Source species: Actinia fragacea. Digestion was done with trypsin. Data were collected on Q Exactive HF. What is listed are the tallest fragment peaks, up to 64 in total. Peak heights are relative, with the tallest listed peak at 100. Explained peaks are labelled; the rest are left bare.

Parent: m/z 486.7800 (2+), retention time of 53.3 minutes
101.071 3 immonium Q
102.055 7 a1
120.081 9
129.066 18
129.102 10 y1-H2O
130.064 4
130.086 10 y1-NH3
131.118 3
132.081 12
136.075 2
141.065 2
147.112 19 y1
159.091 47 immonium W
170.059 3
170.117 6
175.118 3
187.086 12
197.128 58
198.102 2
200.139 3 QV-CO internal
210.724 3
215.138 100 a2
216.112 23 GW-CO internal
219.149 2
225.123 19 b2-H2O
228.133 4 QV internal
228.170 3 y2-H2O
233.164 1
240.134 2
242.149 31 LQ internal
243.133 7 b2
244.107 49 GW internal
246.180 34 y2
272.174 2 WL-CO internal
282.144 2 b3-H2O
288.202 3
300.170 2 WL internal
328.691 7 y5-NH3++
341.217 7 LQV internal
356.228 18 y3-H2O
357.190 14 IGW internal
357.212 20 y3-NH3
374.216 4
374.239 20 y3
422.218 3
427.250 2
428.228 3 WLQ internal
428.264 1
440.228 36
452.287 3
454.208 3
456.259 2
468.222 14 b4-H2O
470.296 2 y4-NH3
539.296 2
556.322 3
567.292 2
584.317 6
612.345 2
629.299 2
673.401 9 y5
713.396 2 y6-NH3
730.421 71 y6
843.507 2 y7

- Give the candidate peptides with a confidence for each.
  EIGWLQVK, probability 0.99

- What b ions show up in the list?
  b2.

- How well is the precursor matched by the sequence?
  The m/z should be 486.7793 in theory, so the error is +1.5 ppm.

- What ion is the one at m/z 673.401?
  Assignment for m/z 673.401: y5, i.e. the last 5 residues (WLQVK), charge 1+.

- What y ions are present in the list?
  y1, y2, y3, y5, y6 and y7.